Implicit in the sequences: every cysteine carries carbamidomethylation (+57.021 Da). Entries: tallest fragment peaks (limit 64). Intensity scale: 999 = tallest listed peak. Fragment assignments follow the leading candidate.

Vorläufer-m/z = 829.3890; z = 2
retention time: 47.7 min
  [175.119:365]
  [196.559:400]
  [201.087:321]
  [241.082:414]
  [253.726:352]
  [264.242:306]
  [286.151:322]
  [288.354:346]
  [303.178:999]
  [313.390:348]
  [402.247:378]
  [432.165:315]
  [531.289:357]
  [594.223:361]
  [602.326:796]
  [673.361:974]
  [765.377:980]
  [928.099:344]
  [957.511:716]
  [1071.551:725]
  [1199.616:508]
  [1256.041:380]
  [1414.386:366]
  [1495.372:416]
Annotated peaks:
175.119 → y1+
402.247 → y3+
531.289 → y4+
602.326 → y5+
673.361 → y6+
957.511 → y9+
1071.551 → y10+
1199.616 → y11+
201.087 → b2+
Putative peptide: EAEEQNGNLAAEINR
P(correct): 99%
Also possible: -
Mods: none | Calculated monoisotopic mass: 1656.7703 Da | Share of listed intensity explained: 44% | Bonds covered: 9 of 14 | Residues whose order the peaks leave open: E1-A2, G7-L9, I13-N14

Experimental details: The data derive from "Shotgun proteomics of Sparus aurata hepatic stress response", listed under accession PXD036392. Sample origin: Sparus aurata. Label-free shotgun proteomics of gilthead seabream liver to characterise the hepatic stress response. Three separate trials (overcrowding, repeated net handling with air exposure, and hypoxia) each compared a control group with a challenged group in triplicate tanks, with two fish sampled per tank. Conditions of this sample: material: liver; trial: overcrowding; time: 54 days. Protease used: trypsin. Recorded on Q Exactive.